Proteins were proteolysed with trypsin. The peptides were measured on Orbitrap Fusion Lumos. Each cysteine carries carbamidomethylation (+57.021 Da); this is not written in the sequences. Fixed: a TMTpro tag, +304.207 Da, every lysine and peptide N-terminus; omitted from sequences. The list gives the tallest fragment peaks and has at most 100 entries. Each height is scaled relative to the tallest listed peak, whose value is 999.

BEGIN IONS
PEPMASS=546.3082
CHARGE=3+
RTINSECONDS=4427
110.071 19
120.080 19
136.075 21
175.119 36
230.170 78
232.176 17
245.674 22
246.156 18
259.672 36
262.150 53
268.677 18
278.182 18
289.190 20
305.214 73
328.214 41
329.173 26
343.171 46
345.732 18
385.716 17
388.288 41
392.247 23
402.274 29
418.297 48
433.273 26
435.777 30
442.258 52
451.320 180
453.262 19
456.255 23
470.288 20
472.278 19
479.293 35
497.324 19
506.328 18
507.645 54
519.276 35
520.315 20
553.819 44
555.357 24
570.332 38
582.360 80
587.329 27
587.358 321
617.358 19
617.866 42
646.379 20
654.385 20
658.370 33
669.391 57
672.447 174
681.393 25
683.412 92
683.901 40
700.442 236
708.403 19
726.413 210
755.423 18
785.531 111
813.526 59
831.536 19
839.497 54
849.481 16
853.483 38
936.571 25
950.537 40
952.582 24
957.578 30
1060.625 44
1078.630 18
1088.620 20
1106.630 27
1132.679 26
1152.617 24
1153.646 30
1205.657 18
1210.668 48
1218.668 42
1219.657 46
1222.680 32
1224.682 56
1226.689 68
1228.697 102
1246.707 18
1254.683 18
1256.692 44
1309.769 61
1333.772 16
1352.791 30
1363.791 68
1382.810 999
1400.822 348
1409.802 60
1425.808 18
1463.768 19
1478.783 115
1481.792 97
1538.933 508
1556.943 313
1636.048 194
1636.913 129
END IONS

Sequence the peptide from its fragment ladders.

Precursor: m/z 546.3082; charge: 3+; neutral mass: 1635.903 Da.

Series: y; read from: C-terminus; start: water plus a proton (19.018):
y1 451.320: +432.302 = K(+304.21)
y2 582.360: +131.040 = M
y3 669.391: +87.031 = S
y4 726.413: +57.022 = G
y5 839.497: +113.084 = L/I
y6 952.582: +113.085 = L/I
Subtract the last y ion from the whole peptide (MH+): 684.33 = an unassigned stretch

Putting the steps together: [684.33 Da]LLGSMK. This is not a full sequence. Any L could be I.

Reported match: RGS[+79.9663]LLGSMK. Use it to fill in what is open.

684.33: [+304.2071]-RGS[+79.9663], 684.328 by calculation
Total: 1635.903 Da calculated, 1635.903 Da from the precursor.

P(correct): 0.99
Fragment assignments: 259.67: b2(2+), 305.21: intact tag, 343.17: b3(2+), 435.78: b6-H3PO4(2+), 451.32: y1, 456.26: b5(2+), 479.29: b7-H3PO4(2+), 519.28: b7-H2O(2+), 582.36: y2, 587.36: b3-H3PO4, 669.39: y3, 700.44: b4-H3PO4, 708.40: y4-H2O, 726.41: y4, 813.53: b5-H3PO4, 839.50: y5, 952.58: y6, 957.58: b7-H3PO4, 1078.63: y8-H3PO4, 1088.62: b8-H3PO4, 1636.91: parent